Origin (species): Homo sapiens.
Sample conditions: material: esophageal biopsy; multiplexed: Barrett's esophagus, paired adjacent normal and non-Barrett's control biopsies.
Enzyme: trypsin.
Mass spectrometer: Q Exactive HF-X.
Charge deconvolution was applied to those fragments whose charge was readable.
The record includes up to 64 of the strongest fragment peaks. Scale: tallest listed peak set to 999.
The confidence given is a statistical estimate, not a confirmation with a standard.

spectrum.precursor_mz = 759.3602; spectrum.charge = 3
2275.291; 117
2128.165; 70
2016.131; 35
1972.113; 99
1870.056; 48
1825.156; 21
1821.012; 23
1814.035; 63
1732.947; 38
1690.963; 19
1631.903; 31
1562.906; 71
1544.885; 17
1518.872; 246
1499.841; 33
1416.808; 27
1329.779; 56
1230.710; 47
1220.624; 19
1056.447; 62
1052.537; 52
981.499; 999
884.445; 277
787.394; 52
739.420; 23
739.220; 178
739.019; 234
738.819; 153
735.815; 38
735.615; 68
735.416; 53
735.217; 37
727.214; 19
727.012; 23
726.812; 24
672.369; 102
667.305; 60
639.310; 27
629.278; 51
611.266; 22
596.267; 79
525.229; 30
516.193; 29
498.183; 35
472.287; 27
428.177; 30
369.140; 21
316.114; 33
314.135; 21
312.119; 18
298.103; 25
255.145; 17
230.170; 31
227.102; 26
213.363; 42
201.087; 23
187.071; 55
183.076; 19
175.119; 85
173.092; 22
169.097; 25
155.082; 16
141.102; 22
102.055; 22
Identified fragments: 175.12: y1+, 472.29: y4+, 672.37: y6+, 787.39: y7+, 884.45: y8+, 981.50: y9+, 1052.54: y10+, 1220.62: y12+, 201.09: b2+, 516.19: b5+, 629.28: b6+, 1056.45: b11+, 255.15: y2-NH3+, 183.08: b2-H2O+, 312.12: b3-H2O+, 369.14: b4-H2O+, 498.18: b5-H2O+, 611.27: b6-H2O+, 102.06: a1+, 173.09: a2+, 141.10: int(PA-CO), 155.08: int(GP), 169.10: int(PA), 187.07: int(EG), 227.10: int(PE), 298.10: int(EGE-H2O), 314.14: int(PES), 316.11: int(EGE), 428.18: int(PESGG), 525.23: int(PESGGP)
Peptide: EAEGELPESGGPAAPPDAELSPR
Assignment confidence: 99%
Modified residues: none; Formula: C96H150N26O38; Mass error: -0.7 ppm; Intensity explained: 51%; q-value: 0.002; Observed mass: 2275.059 Da